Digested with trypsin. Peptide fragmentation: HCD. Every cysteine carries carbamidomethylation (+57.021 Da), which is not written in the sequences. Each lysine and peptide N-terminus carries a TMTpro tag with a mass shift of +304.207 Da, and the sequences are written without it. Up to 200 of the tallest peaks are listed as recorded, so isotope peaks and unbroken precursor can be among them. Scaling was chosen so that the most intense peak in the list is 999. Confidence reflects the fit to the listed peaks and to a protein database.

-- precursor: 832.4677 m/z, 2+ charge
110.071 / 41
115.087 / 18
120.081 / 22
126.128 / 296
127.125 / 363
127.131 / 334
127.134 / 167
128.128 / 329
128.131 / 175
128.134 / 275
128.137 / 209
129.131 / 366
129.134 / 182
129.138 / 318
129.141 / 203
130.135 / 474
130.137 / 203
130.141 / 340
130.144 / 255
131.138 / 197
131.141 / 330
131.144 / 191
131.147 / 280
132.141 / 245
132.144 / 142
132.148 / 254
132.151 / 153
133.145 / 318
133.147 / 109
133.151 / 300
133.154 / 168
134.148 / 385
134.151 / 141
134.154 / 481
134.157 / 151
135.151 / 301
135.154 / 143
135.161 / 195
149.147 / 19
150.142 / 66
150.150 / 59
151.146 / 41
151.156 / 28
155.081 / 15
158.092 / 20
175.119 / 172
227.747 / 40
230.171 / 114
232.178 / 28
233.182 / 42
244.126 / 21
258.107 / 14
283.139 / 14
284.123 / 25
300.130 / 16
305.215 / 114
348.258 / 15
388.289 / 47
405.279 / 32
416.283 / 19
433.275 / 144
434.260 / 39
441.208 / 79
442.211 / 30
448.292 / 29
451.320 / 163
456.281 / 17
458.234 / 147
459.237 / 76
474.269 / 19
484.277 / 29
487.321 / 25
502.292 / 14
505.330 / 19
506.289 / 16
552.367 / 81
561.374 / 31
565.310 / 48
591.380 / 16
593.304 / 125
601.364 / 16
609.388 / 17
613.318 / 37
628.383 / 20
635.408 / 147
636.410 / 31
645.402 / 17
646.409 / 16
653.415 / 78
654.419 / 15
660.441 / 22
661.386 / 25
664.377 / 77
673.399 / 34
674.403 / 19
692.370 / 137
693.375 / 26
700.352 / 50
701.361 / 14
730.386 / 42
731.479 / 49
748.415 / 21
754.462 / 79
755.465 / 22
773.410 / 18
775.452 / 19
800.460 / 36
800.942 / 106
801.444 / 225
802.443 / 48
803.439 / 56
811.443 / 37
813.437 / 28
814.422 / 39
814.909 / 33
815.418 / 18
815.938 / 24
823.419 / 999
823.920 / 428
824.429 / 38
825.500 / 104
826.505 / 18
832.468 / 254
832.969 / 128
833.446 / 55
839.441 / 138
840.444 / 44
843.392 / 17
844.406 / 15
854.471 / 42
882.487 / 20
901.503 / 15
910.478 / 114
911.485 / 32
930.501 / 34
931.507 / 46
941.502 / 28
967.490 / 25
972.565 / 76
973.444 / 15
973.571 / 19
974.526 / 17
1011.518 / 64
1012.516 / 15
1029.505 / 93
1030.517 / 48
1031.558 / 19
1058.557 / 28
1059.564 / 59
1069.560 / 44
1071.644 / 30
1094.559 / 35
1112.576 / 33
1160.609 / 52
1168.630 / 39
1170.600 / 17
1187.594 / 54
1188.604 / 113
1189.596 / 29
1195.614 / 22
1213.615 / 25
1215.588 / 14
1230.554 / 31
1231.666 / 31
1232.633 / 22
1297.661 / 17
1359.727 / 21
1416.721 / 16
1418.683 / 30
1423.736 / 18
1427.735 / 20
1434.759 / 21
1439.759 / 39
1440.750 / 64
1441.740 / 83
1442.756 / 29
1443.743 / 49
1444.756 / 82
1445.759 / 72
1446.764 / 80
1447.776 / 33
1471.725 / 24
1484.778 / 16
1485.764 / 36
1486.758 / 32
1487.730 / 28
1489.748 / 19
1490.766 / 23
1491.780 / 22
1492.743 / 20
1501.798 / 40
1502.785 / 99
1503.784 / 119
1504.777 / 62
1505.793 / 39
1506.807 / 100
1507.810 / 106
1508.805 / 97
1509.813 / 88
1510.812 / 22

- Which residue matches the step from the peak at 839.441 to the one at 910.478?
  Gap of 71.037 observed, consistent with residue mass 71.037 for alanine (A).

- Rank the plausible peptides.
  QCVFATTTK (99%)

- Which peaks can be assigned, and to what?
  reporter ion = 134.154 | reporter ion = 130.135 | reporter ion = 134.148 | reporter ion = 129.131 | reporter ion = 127.125 | reporter ion = 130.141 | reporter ion = 127.131 | reporter ion = 131.141 | reporter ion = 128.128 | reporter ion = 129.138 | reporter ion = 133.145 | reporter ion = 135.151 | reporter ion = 133.151 | reporter ion = 126.128 | reporter ion = 131.147 | reporter ion = 128.134 | reporter ion = 130.144 | reporter ion = 132.148 | p++ = 832.468 | reporter ion = 132.141 | reporter ion = 128.137 | reporter ion = 130.137 | reporter ion = 129.141 | reporter ion = 131.138 | reporter ion = 135.161 | reporter ion = 131.144 | reporter ion = 129.134 | reporter ion = 128.131 | reporter ion = 133.154 | reporter ion = 127.134 | y1+ = 451.320 | reporter ion = 132.151 | reporter ion = 134.157 | y3-H2O+ = 635.408 | b1+ = 433.275 | reporter ion = 135.154 | reporter ion = 132.144 | reporter ion = 134.151 | b4+ = 839.441 | b3+ = 692.370 | p++ isotope = 832.969 | b2+ = 593.304 | intact tag = 305.215 | b5+ = 910.478 | reporter ion = 133.147 | y5+ = 825.500 | y2+ = 552.367 | y4+ = 754.462 | y3+ = 653.415 | a3+ = 664.377 | y6+ = 972.565 | b6+ = 1011.518 | a2+ = 565.310 | b4+ isotope = 840.444 | a4+ = 811.443 | b7-H2O+ = 1094.559 | b7+ = 1112.576 | b5+ isotope = 911.485 | a1+ = 405.279 | y3-H2O+ isotope = 636.410 | y8+ = 1231.666 | y7+ = 1071.644 | b3+ isotope = 693.375 | b8+ = 1213.615 | b8-H2O+ = 1195.614 | y4+ isotope = 755.465 | F immonium = 120.081 | a5+ = 882.487 | y6+ isotope = 973.571 | y5+ isotope = 826.505 | y3+ isotope = 654.419 | b6+ isotope = 1012.516

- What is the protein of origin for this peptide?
  Metal-response element-binding transcription factor 2 (MTF2, Q9Y483), residues 153 to 161.

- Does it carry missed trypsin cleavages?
  Missed sites: 0.

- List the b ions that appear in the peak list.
  b1, b2, b3, b4, b5, b6, b7 and b8.

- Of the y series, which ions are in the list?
  y1, y2, y3, y4, y5, y6, y7 and y8.